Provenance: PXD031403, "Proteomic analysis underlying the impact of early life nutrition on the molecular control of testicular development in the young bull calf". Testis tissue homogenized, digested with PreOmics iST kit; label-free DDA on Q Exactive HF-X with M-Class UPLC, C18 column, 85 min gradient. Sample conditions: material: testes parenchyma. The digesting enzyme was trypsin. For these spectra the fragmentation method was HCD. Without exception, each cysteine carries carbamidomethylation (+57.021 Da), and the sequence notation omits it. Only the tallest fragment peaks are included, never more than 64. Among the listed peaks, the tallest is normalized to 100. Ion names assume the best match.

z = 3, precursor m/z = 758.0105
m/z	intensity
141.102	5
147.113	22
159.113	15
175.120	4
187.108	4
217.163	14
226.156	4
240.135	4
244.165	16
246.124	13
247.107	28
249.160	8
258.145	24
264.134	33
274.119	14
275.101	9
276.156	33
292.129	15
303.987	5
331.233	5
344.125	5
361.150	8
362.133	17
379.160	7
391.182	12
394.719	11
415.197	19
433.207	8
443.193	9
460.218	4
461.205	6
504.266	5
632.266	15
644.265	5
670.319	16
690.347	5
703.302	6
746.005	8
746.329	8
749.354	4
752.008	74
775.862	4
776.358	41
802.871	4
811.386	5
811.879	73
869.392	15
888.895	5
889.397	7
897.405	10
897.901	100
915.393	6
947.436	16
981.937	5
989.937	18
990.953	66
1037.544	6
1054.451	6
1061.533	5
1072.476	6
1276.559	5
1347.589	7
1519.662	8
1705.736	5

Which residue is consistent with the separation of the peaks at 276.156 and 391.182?
They sit 115.026 apart, and that matches aspartate (D) (residue mass 115.027).

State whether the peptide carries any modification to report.
No, nothing to report.

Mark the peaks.
y1 (147.113) | internal SV-CO (159.113) | internal SV (187.108) | y2-H2O (258.145) | a2 (264.134) | b2-H2O (274.119) | b2-NH3 (275.101) | y2 (276.156) | b2 (292.129) | b3-H2O (361.150) | b3-NH3 (362.133) | b3 (379.160) | y3 (391.182) | internal WLD (415.197) | b4-H2O (460.218) | b4-NH3 (461.205) | y4 (504.266) | b6-H2O (632.266) | y10^2+ (670.319) | y5 (690.347) | b7-H2O (703.302) | prec-H2O^3+ (752.008) | y12^2+ (776.358) | y13-H2O^2+ (802.871) | y13^2+ (811.879) | y14^2+ (869.392) | y15-H2O^2+ (888.895) | y15-NH3^2+ (889.397) | y15^2+ (897.901) | b9-H2O (915.393) | y16^2+ (947.436) | y17-H2O^2+ (981.937) | b17-H2O^2+ (989.937) | y17^2+ (990.953) | b18-H2O^2+ (1054.451) | y8 (1061.533) | y18^2+ (1072.476)

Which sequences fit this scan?
QYSVGDAPDYDRSQWLDEK
Confidence: near certain

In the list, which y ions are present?
y1, y2, y3, y4, y5, y8, y10, y12, y13, y14, y15, y16, y17 and y18.